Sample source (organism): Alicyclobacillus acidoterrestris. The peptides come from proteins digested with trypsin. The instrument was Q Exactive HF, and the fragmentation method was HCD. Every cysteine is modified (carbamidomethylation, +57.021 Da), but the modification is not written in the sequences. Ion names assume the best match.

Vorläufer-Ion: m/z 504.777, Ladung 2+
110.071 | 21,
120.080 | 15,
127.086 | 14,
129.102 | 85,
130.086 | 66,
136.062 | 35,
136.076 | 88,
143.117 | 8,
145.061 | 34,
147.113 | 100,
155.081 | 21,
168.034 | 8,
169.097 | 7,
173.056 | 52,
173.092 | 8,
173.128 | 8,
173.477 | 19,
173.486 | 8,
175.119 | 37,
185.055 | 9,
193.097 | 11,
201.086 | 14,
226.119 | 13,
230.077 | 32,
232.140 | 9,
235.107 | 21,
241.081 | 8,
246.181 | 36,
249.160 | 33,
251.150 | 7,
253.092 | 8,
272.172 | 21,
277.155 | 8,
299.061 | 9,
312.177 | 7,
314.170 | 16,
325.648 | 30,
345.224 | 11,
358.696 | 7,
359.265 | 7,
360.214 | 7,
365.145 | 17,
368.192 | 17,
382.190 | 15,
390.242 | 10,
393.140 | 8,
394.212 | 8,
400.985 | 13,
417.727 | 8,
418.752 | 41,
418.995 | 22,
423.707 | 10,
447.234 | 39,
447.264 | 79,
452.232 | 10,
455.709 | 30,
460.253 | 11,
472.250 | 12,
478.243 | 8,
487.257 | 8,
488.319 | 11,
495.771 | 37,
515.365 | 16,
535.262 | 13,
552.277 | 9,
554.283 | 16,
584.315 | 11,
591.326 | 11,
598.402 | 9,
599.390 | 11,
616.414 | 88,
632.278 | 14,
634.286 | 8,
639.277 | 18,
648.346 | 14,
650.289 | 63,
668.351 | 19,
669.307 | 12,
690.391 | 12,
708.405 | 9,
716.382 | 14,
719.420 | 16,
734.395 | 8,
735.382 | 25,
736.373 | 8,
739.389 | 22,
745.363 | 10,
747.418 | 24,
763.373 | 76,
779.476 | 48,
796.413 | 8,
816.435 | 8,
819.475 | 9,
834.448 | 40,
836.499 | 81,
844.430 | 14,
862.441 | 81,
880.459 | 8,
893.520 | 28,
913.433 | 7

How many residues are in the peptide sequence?
9 residues.

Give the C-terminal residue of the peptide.
Lysine, symbol K.

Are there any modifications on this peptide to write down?
Yes; deamidation on N1.

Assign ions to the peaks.
147.11 -> y1; 246.18 -> y2; 359.27 -> y3; 515.37 -> y4; 616.41 -> y5; 779.48 -> y6; 390.24 -> y6 2+; 836.50 -> y7; 418.75 -> y7 2+; 893.52 -> y8; 447.26 -> y8 2+; 173.06 -> b2; 230.08 -> b3; 393.14 -> b4; 650.29 -> b6; 325.65 -> b6 2+; 763.37 -> b7; 382.19 -> b7 2+; 862.44 -> b8; 129.10 -> y1-H2O; 130.09 -> y1-NH3; 598.40 -> y5-H2O; 599.39 -> y5-NH3; 819.48 -> y7-NH3; 632.28 -> b6-H2O; 745.36 -> b7-H2O; 844.43 -> b8-H2O; 145.06 -> a2; 365.15 -> a4; 735.38 -> a7; 834.45 -> a8; 495.77 -> precursor-H2O 2+; 478.24 -> GYTR internal; 136.08 -> imm. Y

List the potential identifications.
  N[Deamidated]GGYTRIVK [99%]

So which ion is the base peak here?
m/z 147.113 is assigned as y1, that is, the last residue (K), charge 1+.

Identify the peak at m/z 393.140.
The ion b4 gives the peak at m/z 393.140; it corresponds to the first 4 residues (NGGY), charge 1+.

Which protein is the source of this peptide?
Large ribosomal subunit protein bL17 (rplQ, T0D2X8), residues 97 to 105.